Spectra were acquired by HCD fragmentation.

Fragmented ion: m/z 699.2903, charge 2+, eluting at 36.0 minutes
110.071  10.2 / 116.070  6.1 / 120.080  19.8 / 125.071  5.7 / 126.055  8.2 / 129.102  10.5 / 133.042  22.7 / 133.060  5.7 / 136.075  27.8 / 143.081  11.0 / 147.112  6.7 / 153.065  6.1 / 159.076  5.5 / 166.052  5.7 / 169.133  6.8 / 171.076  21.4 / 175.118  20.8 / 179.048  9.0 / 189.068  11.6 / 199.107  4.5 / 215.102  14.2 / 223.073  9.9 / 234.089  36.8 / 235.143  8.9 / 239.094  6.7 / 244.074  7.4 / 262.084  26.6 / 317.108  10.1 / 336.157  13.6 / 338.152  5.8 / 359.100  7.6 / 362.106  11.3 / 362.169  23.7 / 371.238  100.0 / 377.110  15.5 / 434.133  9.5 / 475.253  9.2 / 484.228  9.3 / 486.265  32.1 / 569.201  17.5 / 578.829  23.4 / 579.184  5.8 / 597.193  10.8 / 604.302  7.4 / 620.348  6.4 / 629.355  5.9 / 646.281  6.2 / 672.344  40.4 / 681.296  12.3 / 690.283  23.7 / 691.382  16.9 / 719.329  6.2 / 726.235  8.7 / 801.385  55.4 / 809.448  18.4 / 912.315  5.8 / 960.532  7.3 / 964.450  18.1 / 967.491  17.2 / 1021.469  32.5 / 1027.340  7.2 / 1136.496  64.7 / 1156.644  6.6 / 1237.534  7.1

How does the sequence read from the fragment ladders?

The uncharged mass of the precursor at m/z 699.2903 (2+) is 1396.566 Da.

y series, read from the C-terminus, beginning at water plus a proton (19.018):
y1 175.118: +156.100 = R
y3 371.238: +196.120 = a mass that would fit P + V
y4 486.265: +115.027 = D
y5 672.344: +186.079 = W
y6 801.385: +129.041 = E
y7 964.450: +163.065 = Y
y8 1021.469: +57.019 = G
y9 1136.496: +115.027 = D
y10 1237.534: +101.038 = T
From the final y ion to the full peptide (MH+): 160.04 = C(+57.02)

b-ion series, N-terminus onward, starting at 1.007 (a proton):
b2 262.084: +261.077 = a mass that would fit C(+57.02) + T, or M(+15.99) + N
b3 377.110: +115.026 = D
b4 434.133: +57.023 = G
b5 597.193: +163.060 = Y
b6 726.235: +129.042 = E
b7 912.315: +186.080 = W
b8 1027.340: +115.025 = D
MH+ minus water minus the last b ion: 352.22 = a gap that this step does not resolve

So far the sequence reads C(+57.02)TDGYEWD{196.120}R, with masses in place of the unread parts.

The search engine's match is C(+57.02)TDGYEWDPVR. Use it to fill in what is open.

196.120: PV, 196.121 by calculation
The whole peptide comes to 1396.572 Da, against 1396.566 measured.

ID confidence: near certain, 99%
Interpreted peaks:
| m/z | ion |
|---|---|
| 371.238 | y3 |
| 1136.496 | y9 |
| 801.385 | y6 |
| 672.344 | y5 |
| 234.089 | a2 |
| 1021.469 | y8 |
| 486.265 | y4 |
| 136.075 | Imm-Y |
| 262.084 | b2 |
| 690.283 | prec-H2O++ |
| 133.042 | a1 |
| 175.118 | y1 |
| 964.450 | y7 |
| 569.201 | a5 |
| 377.110 | b3 |
| 597.193 | b5 |
| 434.133 | b4 |
| 726.235 | b6 |
| 359.100 | b3-H2O |
| 244.074 | b2-H2O |
| 1027.340 | b8 |
| 1237.534 | y10 |
| 579.184 | b5-H2O |
| 912.315 | b7 |